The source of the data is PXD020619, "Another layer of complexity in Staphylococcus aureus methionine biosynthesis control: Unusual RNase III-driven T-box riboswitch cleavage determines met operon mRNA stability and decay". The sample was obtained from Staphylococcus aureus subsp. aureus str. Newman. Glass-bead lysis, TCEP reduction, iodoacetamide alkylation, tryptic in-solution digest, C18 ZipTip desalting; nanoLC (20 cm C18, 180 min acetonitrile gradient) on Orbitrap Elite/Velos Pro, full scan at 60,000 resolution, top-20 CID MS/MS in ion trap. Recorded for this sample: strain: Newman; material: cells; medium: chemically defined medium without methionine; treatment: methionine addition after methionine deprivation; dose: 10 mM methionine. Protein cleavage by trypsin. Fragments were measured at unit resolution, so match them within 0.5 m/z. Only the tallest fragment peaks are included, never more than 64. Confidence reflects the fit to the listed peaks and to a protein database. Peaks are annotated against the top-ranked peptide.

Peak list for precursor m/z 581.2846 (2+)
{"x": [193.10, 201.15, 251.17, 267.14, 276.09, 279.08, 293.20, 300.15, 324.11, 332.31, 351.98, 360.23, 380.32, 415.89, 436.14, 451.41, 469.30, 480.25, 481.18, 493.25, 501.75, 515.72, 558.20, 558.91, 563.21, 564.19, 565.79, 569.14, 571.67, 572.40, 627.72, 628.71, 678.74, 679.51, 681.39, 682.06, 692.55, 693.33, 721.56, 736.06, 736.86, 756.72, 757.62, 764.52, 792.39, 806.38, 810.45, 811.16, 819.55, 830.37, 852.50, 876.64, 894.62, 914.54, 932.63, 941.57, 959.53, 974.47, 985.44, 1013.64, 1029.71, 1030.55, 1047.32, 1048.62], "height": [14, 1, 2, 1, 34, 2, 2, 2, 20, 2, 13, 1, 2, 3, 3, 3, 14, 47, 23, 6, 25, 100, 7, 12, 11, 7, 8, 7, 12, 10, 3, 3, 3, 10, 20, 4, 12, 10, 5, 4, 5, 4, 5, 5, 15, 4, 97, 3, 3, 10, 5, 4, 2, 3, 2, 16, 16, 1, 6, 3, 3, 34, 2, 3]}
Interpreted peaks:
a1: 193.10
a2: 324.11
y4: 469.30
b7++: 480.25
b3: 481.18
b8++: 515.72
parent-H2O++: 572.40
y6: 681.39
y7-H2O: 792.39
y7: 810.45
b6: 830.37
y8: 941.57
b7: 959.53
b8: 1030.55
Top candidate: (cam)-YMEVIHEAI
Reliability: 0.70
Not ruled out: none of these (prob. 0.30)
Neutral mass: 1160.555 Da